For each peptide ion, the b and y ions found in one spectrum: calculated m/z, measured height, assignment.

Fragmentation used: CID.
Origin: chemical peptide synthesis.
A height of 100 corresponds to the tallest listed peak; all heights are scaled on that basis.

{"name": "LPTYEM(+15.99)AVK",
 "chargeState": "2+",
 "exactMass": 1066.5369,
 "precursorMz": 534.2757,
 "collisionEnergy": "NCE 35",
 "peaks": [[211.144, 8, "b2"], [246.181, 1, "y2"], [312.192, 2, "b3"], [378.683, 3, "y6++"], [429.207, 14, "y7++"], [464.254, 5, "y4"], [475.255, 4, "b4"], [477.734, 100, "y8++"], [593.296, 13, "y5"], [604.298, 2, "b5"], [751.333, 1, "b6"], [756.360, 16, "y6"], [822.370, 3, "b7"], [857.407, 31, "y7"], [921.439, 6, "b8"], [954.460, 8, "y8"]]}

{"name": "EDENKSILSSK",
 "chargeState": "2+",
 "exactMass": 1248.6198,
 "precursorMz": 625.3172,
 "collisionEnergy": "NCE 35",
 "peaks": [[234.145, 1, "y2"], [321.177, 5, "y3"], [434.261, 4, "y4"], [438.761, 3, "y8++"], [503.282, 7, "y9++"], [547.345, 2, "y5"], [560.796, 6, "y10++"], [616.257, 100, "b5"], [634.377, 7, "y6"], [762.472, 3, "y7"], [876.515, 3, "y8"], [929.457, 2, "b8"]]}

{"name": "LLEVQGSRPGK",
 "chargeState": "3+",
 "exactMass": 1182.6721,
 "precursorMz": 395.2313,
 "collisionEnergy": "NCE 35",
 "peaks": [[227.175, 12, "b2"], [301.187, 2, "y3"], [356.218, 3, "b3"], [365.204, 3, "y7++"], [414.738, 9, "y8++"], [479.259, 100, "y9++"], [535.801, 20, "y10++"], [601.342, 2, "y6"]]}

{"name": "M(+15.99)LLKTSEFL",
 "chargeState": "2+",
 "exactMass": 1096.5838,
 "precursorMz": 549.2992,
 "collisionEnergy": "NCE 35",
 "peaks": [[261.127, 21, "b2"], [279.170, 39, "y2"], [374.211, 32, "b3"], [408.213, 3, "y3"], [410.218, 10, "b7++"], [419.239, 2, "y7++"], [483.752, 100, "b8++"], [495.245, 3, "y4"], [502.306, 6, "b4"], [596.293, 8, "y5"], [603.353, 5, "b5"], [690.385, 6, "b6"], [724.388, 31, "y6"], [819.428, 89, "b7"], [837.472, 41, "y7"], [950.556, 2, "y8"], [966.496, 51, "b8"]]}

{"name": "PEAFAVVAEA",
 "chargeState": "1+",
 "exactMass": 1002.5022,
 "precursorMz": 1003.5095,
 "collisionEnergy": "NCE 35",
 "peaks": [[298.140, 1, "b3"], [389.203, 2, "y4"], [445.208, 3, "b4"], [488.271, 6, "y5"], [516.245, 5, "b5"], [559.309, 2, "y6"], [615.314, 26, "b6"], [714.382, 37, "b7"], [785.419, 30, "b8"], [906.457, 2, "y9"], [914.462, 100, "b9"]]}

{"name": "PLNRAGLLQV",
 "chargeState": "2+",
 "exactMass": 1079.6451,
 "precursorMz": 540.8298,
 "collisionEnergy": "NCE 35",
 "peaks": [[211.144, 5, "b2"], [246.145, 9, "y2"], [325.187, 3, "b3"], [359.229, 8, "y3"], [361.719, 4, "b7++"], [418.261, 10, "b8++"], [472.313, 2, "y4"], [481.288, 14, "b4"], [482.290, 100, "b9++"], [529.334, 2, "y5"], [552.325, 6, "b5"], [600.372, 3, "y6"], [609.347, 6, "b6"], [722.431, 37, "b7"], [756.473, 2, "y7"], [835.515, 64, "b8"], [870.516, 18, "y8"], [963.573, 3, "b9"], [983.600, 2, "y9"]]}

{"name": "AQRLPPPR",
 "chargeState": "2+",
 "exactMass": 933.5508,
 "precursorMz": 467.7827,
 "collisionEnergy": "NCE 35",
 "peaks": [[175.119, 26, "y1"], [200.103, 16, "b2"], [233.642, 9, "y4++"], [235.148, 7, "b4++"], [272.172, 34, "y2"], [283.674, 18, "b5++"], [332.200, 20, "b6++"], [356.204, 100, "b3"], [368.235, 18, "y6++"], [369.224, 32, "y3"], [380.727, 15, "b7++"], [432.264, 26, "y7++"], [469.288, 1, "b4"], [566.341, 24, "b5"], [579.361, 84, "y5"], [663.394, 18, "b6"], [735.462, 4, "y6"], [760.446, 28, "b7"]]}

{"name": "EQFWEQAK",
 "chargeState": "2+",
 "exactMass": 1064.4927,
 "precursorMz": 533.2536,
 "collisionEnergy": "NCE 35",
 "peaks": [[218.150, 6, "y2"], [258.108, 5, "b2"], [346.208, 25, "y3"], [405.177, 23, "b3"], [468.732, 1, "y7++"], [475.251, 100, "y4"], [591.256, 1, "b4"], [661.330, 50, "y5"], [808.399, 40, "y6"]]}

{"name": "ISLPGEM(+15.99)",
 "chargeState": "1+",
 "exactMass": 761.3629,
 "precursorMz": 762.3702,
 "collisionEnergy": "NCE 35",
 "peaks": [[352.117, 1, "y3"], [449.170, 100, "y4"], [562.254, 16, "y5"], [597.324, 6, "b6"]]}

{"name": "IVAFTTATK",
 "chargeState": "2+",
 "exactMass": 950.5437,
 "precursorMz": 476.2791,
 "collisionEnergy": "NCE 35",
 "peaks": [[213.160, 30, "b2"], [284.197, 5, "b3"], [420.245, 3, "y4"], [431.265, 2, "b4"], [521.293, 6, "y5"], [668.361, 13, "y6"], [739.398, 100, "y7"], [838.467, 3, "y8"]]}

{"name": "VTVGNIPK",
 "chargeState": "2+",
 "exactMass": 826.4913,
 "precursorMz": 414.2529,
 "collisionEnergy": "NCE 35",
 "peaks": [[147.113, 2, "y1"], [201.123, 35, "b2"], [244.166, 12, "y2"], [314.195, 8, "y6++"], [357.213, 3, "b4"], [364.719, 5, "y7++"], [471.256, 2, "b5"], [528.314, 27, "y5"], [584.340, 6, "b6"], [627.382, 100, "y6"], [728.430, 12, "y7"]]}

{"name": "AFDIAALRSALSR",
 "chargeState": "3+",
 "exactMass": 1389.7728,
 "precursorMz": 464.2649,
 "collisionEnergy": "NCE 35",
 "peaks": [[219.113, 9, "b2"], [262.151, 1, "y2"], [334.140, 6, "b3"], [345.206, 3, "y6++"], [375.235, 4, "y3"], [401.748, 5, "y7++"], [429.745, 8, "b8++"], [437.267, 7, "y8++"], [446.272, 7, "y4"], [447.224, 7, "b4"], [472.785, 19, "y9++"], [473.261, 15, "b9++"], [508.780, 4, "b10++"], [518.261, 2, "b5"], [529.327, 11, "y10++"], [533.304, 8, "y5"], [565.322, 2, "b11++"], [586.841, 100, "y11++"], [589.298, 2, "b6"], [660.375, 3, "y12++"]]}

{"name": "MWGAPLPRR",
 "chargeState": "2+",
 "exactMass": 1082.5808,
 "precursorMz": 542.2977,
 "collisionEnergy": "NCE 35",
 "peaks": [[175.119, 15, "y1"], [318.127, 33, "b2"], [319.708, 18, "y5++"], [331.220, 5, "y2"], [355.227, 15, "y6++"], [375.149, 46, "b3"], [383.738, 21, "y7++"], [428.273, 23, "y3"], [446.186, 18, "b4"], [455.242, 8, "b8++"], [476.777, 36, "y8++"], [638.410, 59, "y5"], [656.323, 5, "b6"], [709.447, 62, "y6"], [766.468, 100, "y7"], [909.476, 26, "b8"]]}